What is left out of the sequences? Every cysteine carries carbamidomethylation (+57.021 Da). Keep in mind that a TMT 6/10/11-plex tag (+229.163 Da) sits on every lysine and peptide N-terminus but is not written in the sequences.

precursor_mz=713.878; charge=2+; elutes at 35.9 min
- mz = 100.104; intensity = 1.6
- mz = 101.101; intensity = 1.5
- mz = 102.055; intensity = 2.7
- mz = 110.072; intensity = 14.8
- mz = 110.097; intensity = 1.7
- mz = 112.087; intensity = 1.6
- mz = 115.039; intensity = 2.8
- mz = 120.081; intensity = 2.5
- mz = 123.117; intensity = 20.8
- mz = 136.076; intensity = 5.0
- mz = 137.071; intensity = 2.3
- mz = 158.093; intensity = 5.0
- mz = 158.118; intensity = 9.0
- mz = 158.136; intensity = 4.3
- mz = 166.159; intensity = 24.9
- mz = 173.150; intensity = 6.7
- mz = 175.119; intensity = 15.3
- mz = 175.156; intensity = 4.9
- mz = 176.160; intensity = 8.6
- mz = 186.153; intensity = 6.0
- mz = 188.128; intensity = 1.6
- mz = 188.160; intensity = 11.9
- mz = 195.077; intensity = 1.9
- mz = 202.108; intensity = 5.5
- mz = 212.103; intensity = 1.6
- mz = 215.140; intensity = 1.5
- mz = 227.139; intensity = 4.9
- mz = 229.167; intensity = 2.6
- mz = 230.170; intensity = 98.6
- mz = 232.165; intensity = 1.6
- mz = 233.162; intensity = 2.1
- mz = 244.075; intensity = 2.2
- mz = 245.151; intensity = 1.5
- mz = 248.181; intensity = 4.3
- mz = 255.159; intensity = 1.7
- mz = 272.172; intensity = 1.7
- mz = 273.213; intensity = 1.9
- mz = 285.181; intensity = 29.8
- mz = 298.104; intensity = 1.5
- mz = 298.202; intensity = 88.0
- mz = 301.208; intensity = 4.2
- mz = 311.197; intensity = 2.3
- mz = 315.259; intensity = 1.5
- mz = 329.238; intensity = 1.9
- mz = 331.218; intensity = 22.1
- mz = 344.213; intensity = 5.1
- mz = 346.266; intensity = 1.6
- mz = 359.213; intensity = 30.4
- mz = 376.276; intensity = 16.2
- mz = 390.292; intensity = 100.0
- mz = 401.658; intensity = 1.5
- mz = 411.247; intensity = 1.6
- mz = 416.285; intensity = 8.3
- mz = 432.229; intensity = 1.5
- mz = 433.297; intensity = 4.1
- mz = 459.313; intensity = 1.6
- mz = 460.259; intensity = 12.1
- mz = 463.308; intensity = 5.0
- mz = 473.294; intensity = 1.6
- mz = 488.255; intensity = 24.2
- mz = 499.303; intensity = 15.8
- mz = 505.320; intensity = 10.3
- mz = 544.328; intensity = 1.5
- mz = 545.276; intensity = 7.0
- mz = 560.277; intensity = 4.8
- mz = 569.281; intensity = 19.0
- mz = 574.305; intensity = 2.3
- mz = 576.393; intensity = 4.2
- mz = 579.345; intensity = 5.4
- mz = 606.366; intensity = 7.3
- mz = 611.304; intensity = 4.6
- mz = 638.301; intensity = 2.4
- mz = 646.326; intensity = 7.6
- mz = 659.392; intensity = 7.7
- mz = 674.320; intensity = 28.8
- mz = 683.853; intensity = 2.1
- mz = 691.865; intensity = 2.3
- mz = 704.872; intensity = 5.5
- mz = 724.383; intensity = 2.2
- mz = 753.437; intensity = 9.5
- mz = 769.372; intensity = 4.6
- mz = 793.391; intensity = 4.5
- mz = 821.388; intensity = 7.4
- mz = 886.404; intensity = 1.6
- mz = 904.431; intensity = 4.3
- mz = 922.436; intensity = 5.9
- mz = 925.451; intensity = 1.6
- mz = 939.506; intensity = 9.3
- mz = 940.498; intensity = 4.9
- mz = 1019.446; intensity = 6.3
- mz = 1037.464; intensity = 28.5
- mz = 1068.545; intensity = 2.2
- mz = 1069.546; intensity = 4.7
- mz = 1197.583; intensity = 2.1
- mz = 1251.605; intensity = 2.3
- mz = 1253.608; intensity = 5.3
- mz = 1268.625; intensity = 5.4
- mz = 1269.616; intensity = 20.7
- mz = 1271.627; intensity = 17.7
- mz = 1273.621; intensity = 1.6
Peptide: not identified
Neutral mass: 1425.741 Da

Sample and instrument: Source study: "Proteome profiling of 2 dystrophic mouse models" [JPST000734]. Sampled organism(s): Mus musculus. Conditions of this sample: strain: C57BL/6 background; material: tibialis anterior muscle; health: mixed: healthy and Duchenne muscular dystrophy models; time: 16 weeks of age; multiplexed genotypes: wild type, mdx, mdx52 (3 mice each); fraction: IEF fraction 38. The enzyme used for digestion was trypsin. For these measurements the instrument was Q Exactive and fragmentation was done by HCD.